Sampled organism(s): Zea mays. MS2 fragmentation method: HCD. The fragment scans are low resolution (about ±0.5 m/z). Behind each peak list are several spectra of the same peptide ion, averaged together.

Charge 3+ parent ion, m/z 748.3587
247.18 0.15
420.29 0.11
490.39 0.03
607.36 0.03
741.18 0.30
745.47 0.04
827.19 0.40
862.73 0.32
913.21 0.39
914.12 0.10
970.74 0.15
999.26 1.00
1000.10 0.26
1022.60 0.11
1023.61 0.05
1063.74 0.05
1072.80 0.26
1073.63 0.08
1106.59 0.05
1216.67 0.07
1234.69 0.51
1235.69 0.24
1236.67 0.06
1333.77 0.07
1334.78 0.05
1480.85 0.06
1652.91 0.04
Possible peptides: {"VFGDTAGDFVPDRFLGEEGSK": "99%"}
Backbone bonds with an ion: 12 of 20
Peaks accounted for: [(247.18, "b2"), (420.29, "y4"), (741.18, "y13 2+"), (745.47, "b8-H2O"), (827.19, "y15 2+"), (862.73, "y16 2+"), (913.21, "y17 2+"), (970.74, "y18 2+"), (999.26, "y19 2+"), (1022.60, "y9"), (1023.61, "y9 M+1"), (1063.74, "y20-H2O 2+"), (1072.80, "y20 2+"), (1106.59, "b11"), (1216.67, "y11-H2O"), (1234.69, "y11"), (1235.69, "y11 M+1"), (1333.77, "y12"), (1334.78, "y12 M+1"), (1480.85, "y13"), (1652.91, "y15")]